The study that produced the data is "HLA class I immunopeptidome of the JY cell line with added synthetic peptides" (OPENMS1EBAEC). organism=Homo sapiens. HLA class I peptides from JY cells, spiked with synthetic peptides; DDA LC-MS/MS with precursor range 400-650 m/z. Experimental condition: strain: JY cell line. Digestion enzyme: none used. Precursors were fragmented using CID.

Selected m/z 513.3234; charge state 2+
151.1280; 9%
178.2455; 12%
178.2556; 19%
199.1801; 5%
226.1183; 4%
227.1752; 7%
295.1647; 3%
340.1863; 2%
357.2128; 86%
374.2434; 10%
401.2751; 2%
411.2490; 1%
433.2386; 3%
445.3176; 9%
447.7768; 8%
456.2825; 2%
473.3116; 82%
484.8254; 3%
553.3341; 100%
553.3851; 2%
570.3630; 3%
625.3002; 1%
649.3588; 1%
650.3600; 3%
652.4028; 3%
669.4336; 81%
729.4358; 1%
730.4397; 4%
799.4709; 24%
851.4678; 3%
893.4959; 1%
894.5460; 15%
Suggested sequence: IIFVPVPQL, 0.99
Elemental formula: C52H84N10O11
Calculated mass: 1024.6321 Da
Intensity explained: 85%
Bonds covered: 6 of 8
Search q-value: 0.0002
Protein match: Small ribosomal subunit protein eS7 (RPS7, P62081)
Neutral mass: 1024.632 Da
Residues the ladder does not order: P7-Q8
Fragment assignments:
| m/z | ion |
|---|---|
| 553.3341 | y5 |
| 357.2128 | y3 |
| 473.3116 | b4 |
| 669.4336 | b6 |
| 799.4709 | y7 |
| 894.5460 | b8 |
| 374.2434 | b3 |
| 445.3176 | a4 |
| 227.1752 | b2 |
| 199.1801 | a2 |
| 226.1183 | int. PQ |
| 570.3630 | b5 |
| 652.4028 | y6 |
| 456.2825 | y4 |
| 340.1863 | y3-NH3 |